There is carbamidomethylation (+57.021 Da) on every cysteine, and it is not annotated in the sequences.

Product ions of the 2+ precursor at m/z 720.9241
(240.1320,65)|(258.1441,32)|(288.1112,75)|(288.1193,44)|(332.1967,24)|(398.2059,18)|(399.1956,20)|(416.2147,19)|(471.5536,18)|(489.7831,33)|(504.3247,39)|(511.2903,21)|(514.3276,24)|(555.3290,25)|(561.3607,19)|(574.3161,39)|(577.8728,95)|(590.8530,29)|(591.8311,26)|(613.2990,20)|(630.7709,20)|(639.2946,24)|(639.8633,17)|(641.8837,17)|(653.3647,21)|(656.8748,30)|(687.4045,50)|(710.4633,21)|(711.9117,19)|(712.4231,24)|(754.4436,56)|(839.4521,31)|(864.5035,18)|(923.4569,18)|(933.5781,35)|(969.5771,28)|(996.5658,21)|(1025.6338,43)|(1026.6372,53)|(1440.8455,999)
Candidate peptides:
- SAEKPIKIEIANK (secure)
PTMs: none | Calculated mass: 1439.8348 Da | Intensity explained: 70% | Bond coverage: 8 of 12 | Protein: ADP/GDP-polyphosphate phosphotransferase (BruAb1_0323, Q57F61) | Taxon: Brucella abortus | Order not fixed by the main ion series: S1-A2, P5-K7, N12-K13
Ion assignments: 1440.8455 is parent, 754.4436 is b7, 1026.6372 is y9 isotope, 687.4045 is y6, 288.1193 is b3, 1025.6338 is y9, 504.3247 is y9-H2O++, 574.3161 is y5, 489.7831 is b9-H2O++, 590.8530 is b11++, 555.3290 is b10++, 712.4231 is parent-NH3++, 332.1967 is y3, 996.5658 is b9, 416.2147 is b4, 711.9117 is parent-H2O++, 398.2059 is b4-H2O, 641.8837 is y11++

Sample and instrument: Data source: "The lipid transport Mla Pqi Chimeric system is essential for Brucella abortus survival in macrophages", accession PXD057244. Species: Brucella abortus. Recorded for this sample: material: cell lysate; extract: Strep-tag affinity pull-down of MpcA (MagStrep XT beads). For digestion, trypsin was used. Instrument of acquisition: timsTOF Pro.